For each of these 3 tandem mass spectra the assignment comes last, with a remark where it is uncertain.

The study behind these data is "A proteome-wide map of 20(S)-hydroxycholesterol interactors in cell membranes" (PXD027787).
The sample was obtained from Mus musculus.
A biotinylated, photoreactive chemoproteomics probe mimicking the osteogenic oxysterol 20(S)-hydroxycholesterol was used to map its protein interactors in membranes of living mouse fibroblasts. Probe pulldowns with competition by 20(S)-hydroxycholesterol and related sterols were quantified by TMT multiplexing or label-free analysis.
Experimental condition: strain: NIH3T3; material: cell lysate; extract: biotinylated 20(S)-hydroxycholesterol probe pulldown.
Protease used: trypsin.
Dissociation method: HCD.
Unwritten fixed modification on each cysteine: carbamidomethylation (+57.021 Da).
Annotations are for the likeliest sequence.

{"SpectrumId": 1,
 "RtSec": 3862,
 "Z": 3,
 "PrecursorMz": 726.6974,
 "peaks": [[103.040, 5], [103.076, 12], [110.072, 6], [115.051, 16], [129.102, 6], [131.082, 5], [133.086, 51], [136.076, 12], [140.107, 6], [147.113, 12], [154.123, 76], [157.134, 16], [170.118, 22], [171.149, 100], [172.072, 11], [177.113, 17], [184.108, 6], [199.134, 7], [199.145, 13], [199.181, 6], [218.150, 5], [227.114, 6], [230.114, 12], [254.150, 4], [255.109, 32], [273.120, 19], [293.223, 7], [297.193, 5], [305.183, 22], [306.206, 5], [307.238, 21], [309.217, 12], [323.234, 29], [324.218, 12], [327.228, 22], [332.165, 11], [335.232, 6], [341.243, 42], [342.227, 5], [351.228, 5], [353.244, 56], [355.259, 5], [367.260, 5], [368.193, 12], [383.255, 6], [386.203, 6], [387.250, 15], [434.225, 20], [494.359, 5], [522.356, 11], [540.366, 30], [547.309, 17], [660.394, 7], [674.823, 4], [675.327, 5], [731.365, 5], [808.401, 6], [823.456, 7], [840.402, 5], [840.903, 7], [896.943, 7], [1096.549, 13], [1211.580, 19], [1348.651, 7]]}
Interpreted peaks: 147.113 is y1 +K; 218.150 is y2 +A; 305.183 is y3 +S; 434.225 is y4 +E; 547.309 is y5 +L; 660.394 is y6 +L; 823.456 is y7 +Y; 1096.549 is y10 +ASD; 1211.580 is y11 +D; 1348.651 is y12 +H; 674.823 is y12++; 731.365 is y13++ +L; 840.402 is y15++ +M(ox)A; 896.943 is y16++ +I; 115.051 is b1 +(carb)-A; 172.072 is b2 +G; 273.120 is b3 +T; 386.203 is b4 +L; 129.102 is y1-H2O; 808.401 is y15-CH4SO++; 255.109 is b3-H2O; 368.193 is b4-H2O; 332.165 is IM(ox)A internal; 110.072 is imm H; 136.076 is imm Y; 675.327 is y12++ isotope; 840.903 is y15++ isotope
ID: (carb)-AGTLIM(ox)ALHDASDYLLESAK (confidence 0.80)

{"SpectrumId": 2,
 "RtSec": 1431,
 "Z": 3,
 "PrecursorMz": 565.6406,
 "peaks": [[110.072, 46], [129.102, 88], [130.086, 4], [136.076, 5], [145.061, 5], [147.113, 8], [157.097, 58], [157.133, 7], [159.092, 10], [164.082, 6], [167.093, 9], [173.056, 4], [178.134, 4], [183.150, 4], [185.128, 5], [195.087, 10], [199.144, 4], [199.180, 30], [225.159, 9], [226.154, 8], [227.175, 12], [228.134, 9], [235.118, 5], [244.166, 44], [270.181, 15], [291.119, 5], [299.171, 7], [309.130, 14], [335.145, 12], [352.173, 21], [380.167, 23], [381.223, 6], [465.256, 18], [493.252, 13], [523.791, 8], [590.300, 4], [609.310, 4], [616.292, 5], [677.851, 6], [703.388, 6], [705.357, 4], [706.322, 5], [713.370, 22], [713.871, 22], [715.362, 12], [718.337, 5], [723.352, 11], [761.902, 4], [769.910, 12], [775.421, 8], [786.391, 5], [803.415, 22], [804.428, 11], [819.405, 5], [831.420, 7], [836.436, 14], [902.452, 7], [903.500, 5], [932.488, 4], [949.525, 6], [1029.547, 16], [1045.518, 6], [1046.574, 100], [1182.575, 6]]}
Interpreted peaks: 147.113 is y1 +K; 244.166 is y2 +P; 381.223 is y3 +H; 609.310 is y5 +NN; 723.352 is y6 +N; 836.436 is y7 +L; 949.525 is y8 +I; 1046.574 is y9 +P; 523.791 is y9++; 677.851 is y12++ +NGH; 713.370 is y13++ +A; 769.910 is y14++ +L; 157.097 is b1 +(carb)-L; 270.181 is b2 +L; 130.086 is y1-NH3; 226.154 is y2-H2O; 706.322 is y6-NH3; 819.405 is y7-NH3; 932.488 is y8-NH3; 1029.547 is y9-NH3; 129.102 is a1; 157.133 is LA-CO internal; 167.093 is GH-CO internal; 185.128 is LA internal; 195.087 is GH internal; 199.180 is IL-CO internal; 227.175 is IL internal; 228.134 is LN internal; 235.118 is HP internal; 299.171 is LAN internal; 309.130 is NGH internal; 380.167 is ANGH internal; 110.072 is imm H; 713.871 is y13++ isotope
ID: (carb)-LLANGHPILNNNHPK (confidence 0.90)
Modifications: carbamylation on the N-terminus
Intensity explained: 73%
Source protein: Ceramide synthase 2 (Cers2, Q924Z4)

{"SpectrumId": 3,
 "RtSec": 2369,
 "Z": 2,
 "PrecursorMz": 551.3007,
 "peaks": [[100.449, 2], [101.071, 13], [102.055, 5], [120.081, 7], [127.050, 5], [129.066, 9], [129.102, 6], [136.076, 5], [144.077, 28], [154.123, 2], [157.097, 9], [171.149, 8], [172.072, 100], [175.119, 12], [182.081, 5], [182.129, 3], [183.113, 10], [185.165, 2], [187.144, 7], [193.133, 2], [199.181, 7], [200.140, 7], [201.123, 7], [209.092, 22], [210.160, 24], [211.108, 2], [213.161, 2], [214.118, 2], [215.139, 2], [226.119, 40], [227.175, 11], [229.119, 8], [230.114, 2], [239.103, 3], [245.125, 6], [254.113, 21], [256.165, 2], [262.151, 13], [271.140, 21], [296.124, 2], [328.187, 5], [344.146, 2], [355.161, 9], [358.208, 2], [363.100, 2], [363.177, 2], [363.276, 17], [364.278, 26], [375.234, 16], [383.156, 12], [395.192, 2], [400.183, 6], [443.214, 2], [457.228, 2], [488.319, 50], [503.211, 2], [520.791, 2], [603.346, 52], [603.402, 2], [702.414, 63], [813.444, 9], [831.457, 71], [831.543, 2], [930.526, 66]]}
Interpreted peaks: 175.119 is y1 +R; 262.151 is y2 +S; 375.234 is y3 +L; 488.319 is y4 +L; 603.346 is y5 +D; 702.414 is y6 +V; 831.457 is y7 +E; 930.526 is y8 +V; 172.072 is b1 +(carb)-Q; 271.140 is b2 +V; 400.183 is b3 +E; 245.125 is y2-NH3; 358.208 is y3-NH3; 813.444 is y7-H2O; 254.113 is b2-NH3; 383.156 is b3-NH3; 144.077 is a1; 183.113 is LS-H2O internal; 199.181 is LL-CO internal; 201.123 is LS internal; 211.108 is VE-H2O internal; 227.175 is LL internal; 229.119 is VE internal; 328.187 is VEV internal; 344.146 is EVD internal; 443.214 is VEVD internal; 457.228 is EVDL internal; 101.071 is imm Q; 102.055 is imm E
ID: (carb)-QVEVDLLSR (confidence 0.90)
Modifications: carbamylation on the N-terminus
Intensity explained: 72%
Source protein: Ceramide synthase 2 (Cers2, Q924Z4)